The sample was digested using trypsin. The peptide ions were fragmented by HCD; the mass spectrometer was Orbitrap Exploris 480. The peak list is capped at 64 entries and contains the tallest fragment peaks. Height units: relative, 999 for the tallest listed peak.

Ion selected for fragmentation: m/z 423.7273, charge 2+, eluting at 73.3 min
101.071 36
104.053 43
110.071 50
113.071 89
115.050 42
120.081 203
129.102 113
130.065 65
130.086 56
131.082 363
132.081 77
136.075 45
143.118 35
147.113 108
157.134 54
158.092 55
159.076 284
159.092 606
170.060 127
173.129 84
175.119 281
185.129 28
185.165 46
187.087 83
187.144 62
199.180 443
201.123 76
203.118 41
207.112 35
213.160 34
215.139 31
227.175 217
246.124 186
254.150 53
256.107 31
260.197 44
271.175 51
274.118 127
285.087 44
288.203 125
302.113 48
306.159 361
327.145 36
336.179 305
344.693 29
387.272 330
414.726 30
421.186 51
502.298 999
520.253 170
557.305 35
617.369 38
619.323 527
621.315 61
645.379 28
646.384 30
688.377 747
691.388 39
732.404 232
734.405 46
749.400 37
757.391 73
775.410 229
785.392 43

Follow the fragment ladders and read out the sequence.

Precursor m/z 423.7273 at 2+ works out to 845.440 Da neutral mass.

y ladder from the C-terminus, baseline water + proton = 19.018:
y1 175.119: +156.101 = R
y2 288.203: +113.084 = L/I
y3 387.272: +99.069 = V
y4 502.298: +115.026 = D
y5 688.377: +186.079 = W
y6 775.410: +87.033 = S
Delta (MH+ - last y): 71.04 = A

For the matched peptide, ASWDVLR, the calculated mass is 845.440 Da. Note that the steps do not separate L from I.

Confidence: 0.99
Ion assignments:
a2 131.082
y1-NH3 158.092
b2 159.076
Imm-W 159.092
y1 175.119
internal VL-CO 185.165
internal VL 213.160
internal SW-CO 246.124
internal SW-H2O 256.107
y2-NH3 271.175
internal SW 274.118
y2 288.203
internal WD 302.113
b3-H2O 327.145
y5-NH3++ 336.179
y5++ 344.693
y3 387.272
parent-H2O++ 414.726
y4 502.298
y5 688.377
y6 775.410
Further peaks fit a co-eluting peptide: ILVVDMR (2+, m/z 423.25): b2 227.175, y2 306.159, y3 421.186, y4 520.253, y5 619.323, y6 732.404